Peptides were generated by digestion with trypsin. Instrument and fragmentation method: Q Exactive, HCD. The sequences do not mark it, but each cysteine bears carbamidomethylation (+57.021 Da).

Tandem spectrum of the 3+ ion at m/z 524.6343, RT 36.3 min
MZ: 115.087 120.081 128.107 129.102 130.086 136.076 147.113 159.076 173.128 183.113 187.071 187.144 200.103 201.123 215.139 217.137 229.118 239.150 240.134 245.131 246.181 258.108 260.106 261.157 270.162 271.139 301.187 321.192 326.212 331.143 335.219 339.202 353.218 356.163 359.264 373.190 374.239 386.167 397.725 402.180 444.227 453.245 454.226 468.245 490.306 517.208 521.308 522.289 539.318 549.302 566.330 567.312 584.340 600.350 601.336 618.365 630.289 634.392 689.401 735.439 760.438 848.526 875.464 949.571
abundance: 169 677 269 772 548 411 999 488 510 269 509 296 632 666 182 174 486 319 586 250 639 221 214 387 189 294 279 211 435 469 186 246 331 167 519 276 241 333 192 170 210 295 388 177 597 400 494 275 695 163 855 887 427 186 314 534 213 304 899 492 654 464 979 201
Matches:
1. QKVDLLDAAQMLVK | 99%
Theoretical neutral mass: 1570.8753 Da | Intensity explained: 67% | Bonds covered: 9 of 13 | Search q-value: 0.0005 | Neutral mass: 1570.881 Da | Residues whose order the peaks leave open: Q1-L5
Identified fragments: 147.11 [y1], 246.18 [y2], 359.26 [y3], 490.31 [y4], 618.37 [y5], 689.40 [y6], 760.44 [y7], 875.46 [y8], 584.34 [b5], 129.10 [y1-H2O], 130.09 [y1-NH3], 601.34 [y5-NH3], 239.15 [b2-H2O], 240.13 [b2-NH3], 120.08 [b2-H2O(2+)], 339.20 [b3-NH3], 453.25 [b4-H2O], 454.23 [b4-NH3], 566.33 [b5-H2O], 567.31 [b5-NH3], 397.73 [b7-H2O(2+)], 159.08 [int DA-CO], 187.07 [int DA], 200.10 [int AQ], 201.12 [int DL-CO], 217.14 [int ML-CO], 229.12 [int DL], 245.13 [int ML], 258.11 [int DAA], 260.11 [int QM], 271.14 [int AAQ], 331.14 [int AQM], 373.19 [int QML], 386.17 [int DAAQ], 402.18 [int AAQM], 444.23 [int AQML]